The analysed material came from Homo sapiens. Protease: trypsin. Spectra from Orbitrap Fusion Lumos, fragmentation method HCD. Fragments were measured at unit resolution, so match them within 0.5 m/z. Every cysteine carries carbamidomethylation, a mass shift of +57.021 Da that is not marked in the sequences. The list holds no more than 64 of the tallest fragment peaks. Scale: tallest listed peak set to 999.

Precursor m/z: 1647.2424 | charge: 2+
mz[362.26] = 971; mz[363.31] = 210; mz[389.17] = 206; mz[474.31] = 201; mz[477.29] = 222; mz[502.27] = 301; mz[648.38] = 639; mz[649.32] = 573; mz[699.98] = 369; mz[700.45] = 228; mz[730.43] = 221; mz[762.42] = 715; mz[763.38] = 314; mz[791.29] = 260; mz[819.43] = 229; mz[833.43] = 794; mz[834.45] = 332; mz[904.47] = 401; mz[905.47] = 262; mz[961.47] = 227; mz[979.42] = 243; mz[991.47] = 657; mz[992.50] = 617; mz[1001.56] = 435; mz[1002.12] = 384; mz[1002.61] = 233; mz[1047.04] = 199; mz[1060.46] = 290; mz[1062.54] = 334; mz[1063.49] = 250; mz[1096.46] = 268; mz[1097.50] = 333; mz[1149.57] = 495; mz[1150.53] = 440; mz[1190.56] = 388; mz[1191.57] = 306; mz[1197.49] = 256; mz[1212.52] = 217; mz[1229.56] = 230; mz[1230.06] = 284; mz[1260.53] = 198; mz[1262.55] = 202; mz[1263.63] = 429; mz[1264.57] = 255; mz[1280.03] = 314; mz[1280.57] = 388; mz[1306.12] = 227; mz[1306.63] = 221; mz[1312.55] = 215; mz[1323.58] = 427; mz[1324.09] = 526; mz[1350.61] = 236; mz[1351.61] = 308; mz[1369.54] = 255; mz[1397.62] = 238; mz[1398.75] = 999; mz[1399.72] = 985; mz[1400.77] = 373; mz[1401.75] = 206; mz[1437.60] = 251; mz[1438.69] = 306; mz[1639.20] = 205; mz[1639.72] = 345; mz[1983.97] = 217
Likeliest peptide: GSDELFSTCVTNGPFIMSSNSASAANGNDSKK
Match confidence: 99%
Molecular formula: C135H213N39O53S2; Precursor mass error: +2.7 ppm; Explained intensity: 49%; Backbone bonds with an ion: 17 of 31; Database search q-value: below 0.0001; Organism: Homo sapiens; Precursor neutral mass: 3292.470 Da
Peaks accounted for:
mz[362.26] = 971 [y3]; mz[363.31] = 210 [y3 iso1]; mz[389.17] = 206 [b4]; mz[474.31] = 201 [a5]; mz[477.29] = 222 [y4]; mz[502.27] = 301 [b5]; mz[648.38] = 639 [y6]; mz[649.32] = 573 [?]; mz[699.98] = 369 [?]; mz[700.45] = 228 [?]; mz[730.43] = 221 [?]; mz[762.42] = 715 [y7]; mz[763.38] = 314 [y7 iso1]; mz[791.29] = 260 [?]; mz[819.43] = 229 [b8-18]; mz[833.43] = 794 [y8]; mz[834.45] = 332 [y8 iso1]; mz[904.47] = 401 [y9]; mz[905.47] = 262 [y9 iso1]; mz[961.47] = 227 [?]; mz[979.42] = 243 [b9-18]; mz[991.47] = 657 [y10]; mz[992.50] = 617 [?]; mz[1001.56] = 435 [?]; mz[1002.12] = 384 [?]; mz[1002.61] = 233 [?]; mz[1047.04] = 199 [?]; mz[1060.46] = 290 [?]; mz[1062.54] = 334 [y11]; mz[1063.49] = 250 [y11 iso1]; mz[1096.46] = 268 [b10]; mz[1097.50] = 333 [?]; mz[1149.57] = 495 [y12]; mz[1150.53] = 440 [y12 iso1]; mz[1190.56] = 388 [?]; mz[1191.57] = 306 [?]; mz[1197.49] = 256 [b11]; mz[1212.52] = 217 [?]; mz[1229.56] = 230 [?]; mz[1230.06] = 284 [?]; mz[1260.53] = 198 [?]; mz[1262.55] = 202 [?]; mz[1263.63] = 429 [y13]; mz[1264.57] = 255 [y13 iso1]; mz[1280.03] = 314 [y25^2]; mz[1280.57] = 388 [?]; mz[1306.12] = 227 [?]; mz[1306.63] = 221 [?]; mz[1312.55] = 215 [?]; mz[1323.58] = 427 [y26^2]; mz[1324.09] = 526 [?]; mz[1350.61] = 236 [y14 or b13-18]; mz[1351.61] = 308 [b13-17]; mz[1369.54] = 255 [?]; mz[1397.62] = 238 [?]; mz[1398.75] = 999 [?]; mz[1399.72] = 985 [?]; mz[1400.77] = 373 [?]; mz[1401.75] = 206 [?]; mz[1437.60] = 251 [y15]; mz[1438.69] = 306 [?]; mz[1639.20] = 205 [precursor-17^2]; mz[1639.72] = 345 [?]; mz[1983.97] = 217 [?]